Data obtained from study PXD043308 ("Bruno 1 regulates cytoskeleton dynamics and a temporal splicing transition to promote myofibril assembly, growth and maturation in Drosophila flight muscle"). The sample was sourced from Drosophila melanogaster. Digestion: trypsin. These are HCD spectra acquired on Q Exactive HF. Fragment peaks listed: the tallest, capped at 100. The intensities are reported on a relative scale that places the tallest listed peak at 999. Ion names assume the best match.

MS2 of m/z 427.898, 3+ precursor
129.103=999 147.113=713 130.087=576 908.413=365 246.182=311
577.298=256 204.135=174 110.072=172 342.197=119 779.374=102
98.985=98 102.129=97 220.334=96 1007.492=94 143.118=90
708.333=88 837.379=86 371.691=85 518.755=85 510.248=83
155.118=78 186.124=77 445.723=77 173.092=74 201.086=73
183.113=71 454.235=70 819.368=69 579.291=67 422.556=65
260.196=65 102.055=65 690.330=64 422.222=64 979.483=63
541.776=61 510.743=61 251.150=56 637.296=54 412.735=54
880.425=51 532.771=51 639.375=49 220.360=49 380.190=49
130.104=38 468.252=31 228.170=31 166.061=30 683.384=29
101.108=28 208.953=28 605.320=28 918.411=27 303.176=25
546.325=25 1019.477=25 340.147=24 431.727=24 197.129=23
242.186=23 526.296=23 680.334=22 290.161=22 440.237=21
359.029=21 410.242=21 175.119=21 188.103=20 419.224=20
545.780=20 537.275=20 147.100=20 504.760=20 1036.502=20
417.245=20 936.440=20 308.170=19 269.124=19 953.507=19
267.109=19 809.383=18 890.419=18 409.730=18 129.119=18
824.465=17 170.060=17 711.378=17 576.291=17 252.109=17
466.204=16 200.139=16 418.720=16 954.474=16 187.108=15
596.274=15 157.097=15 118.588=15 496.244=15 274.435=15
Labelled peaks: y1 +K (147.113) | y2 +V (246.182) | y6 (711.378) | y7 +L (824.465) | y7 2+ (412.735) | y8 +E (953.507) | y9 2+ +E (541.776) | y10 2+ +A (577.298) | b2 +KA (200.139) | b7 2+ (418.720) | b8 2+ +A (454.235) | b9 +E (1036.502) | b9 2+ (518.755) | y1-H2O (129.103) | y1-NH3 (130.087) | y2-H2O (228.170) | y8-H2O 2+ (468.252) | y9-H2O 2+ (532.771) | b2-NH3 (183.113) | b8-NH3 2+ (445.723) | b9-NH3 (1019.477) | b9-NH3 2+ (510.248) | a1 (101.108) | parent-NH3 3+ (422.222) | int H[Carbamidomethyl]AAE (466.204) | imm. E (102.055) | imm. H (110.072) | parent-NH3 3+ isotope (422.556)
Peptide: KAEELH[Carbamidomethyl]AAEVK, probability 70%; or something else, probability 30%